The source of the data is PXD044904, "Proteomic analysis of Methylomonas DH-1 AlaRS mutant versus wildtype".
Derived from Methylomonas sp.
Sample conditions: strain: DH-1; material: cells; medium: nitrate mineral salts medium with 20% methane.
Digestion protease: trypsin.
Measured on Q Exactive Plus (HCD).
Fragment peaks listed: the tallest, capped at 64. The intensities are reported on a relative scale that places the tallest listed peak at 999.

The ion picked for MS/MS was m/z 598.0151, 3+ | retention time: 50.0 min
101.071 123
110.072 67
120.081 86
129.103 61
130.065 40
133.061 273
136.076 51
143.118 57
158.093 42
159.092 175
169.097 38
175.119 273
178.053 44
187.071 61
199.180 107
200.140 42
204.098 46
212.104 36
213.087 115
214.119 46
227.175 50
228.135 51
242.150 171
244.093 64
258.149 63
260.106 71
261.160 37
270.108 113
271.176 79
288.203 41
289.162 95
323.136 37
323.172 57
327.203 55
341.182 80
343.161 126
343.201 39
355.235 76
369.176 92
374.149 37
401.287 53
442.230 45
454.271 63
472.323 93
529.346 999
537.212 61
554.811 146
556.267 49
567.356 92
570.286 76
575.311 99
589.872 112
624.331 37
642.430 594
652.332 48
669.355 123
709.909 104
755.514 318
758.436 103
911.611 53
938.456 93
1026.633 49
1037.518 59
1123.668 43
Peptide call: VDQVNLPDGVILGALIR
Match probability: 0.99
Bond coverage: 14 of 16
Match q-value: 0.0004
Observed mass: 1791.023 Da
Residues whose order the peaks leave open: V1-Q3
Fragment annotation: 175.119 is y1, 288.203 is y2, 401.287 is y3, 472.323 is y4, 529.346 is y5, 642.430 is y6, 755.514 is y7, 911.611 is y9, 1026.633 is y10, 343.161 is b3, 442.230 is b4, 556.267 is b5, 669.355 is b6, 938.456 is b9, 1037.518 is b10, 158.093 is y1-NH3, 271.176 is y2-NH3, 652.332 is b6-NH3, 199.180 is IL-CO internal, 200.140 is QV-CO internal, 213.087 is PD internal, 214.119 is VN internal, 227.175 is IL internal, 228.135 is QV internal, 242.150 is LGA internal, 244.093 is DQ internal, 270.108 is PDG internal, 327.203 is VNL internal, 355.235 is ILGA internal, 369.176 is PDGV internal, 101.071 is Q immonium